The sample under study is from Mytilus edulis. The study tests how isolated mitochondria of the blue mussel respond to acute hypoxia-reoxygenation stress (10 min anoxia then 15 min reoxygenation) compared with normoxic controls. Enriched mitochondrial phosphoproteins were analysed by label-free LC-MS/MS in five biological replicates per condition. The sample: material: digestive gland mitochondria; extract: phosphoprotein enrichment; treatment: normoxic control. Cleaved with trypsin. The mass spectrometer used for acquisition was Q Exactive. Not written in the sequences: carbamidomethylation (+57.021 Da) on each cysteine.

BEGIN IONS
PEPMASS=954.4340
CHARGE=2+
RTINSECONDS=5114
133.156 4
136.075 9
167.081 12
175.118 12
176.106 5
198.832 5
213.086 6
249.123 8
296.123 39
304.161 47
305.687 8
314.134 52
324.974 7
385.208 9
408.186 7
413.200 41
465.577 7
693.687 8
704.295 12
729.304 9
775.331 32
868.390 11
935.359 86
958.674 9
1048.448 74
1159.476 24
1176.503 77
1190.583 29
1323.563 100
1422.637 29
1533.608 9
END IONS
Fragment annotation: {"175.12": "y1", "304.16": "y2", "704.30": "y6", "775.33": "y7", "935.36": "y8", "1048.45": "y9", "1176.50": "y10", "1323.56": "y11", "1422.64": "y12", "868.39": "y15 2+", "1159.48": "y10-NH3", "296.12": "int. PSE-H2O", "314.13": "int. PSE", "413.20": "int. PSEV"}
Assignment: TAPSEVFQLCAGNNDER, confident
Modifications: only the fixed ones | Chemical formula: C78H122N24O30S | Precursor error: +2.9 ppm | Intensity explained: 81% | Bonds covered: 10 of 16 | From protein: ARHGAP22_24_25 (MEDL_7274, A0A8S3QBJ0) | Location: 32-48 | Measured neutral mass: 1906.853 Da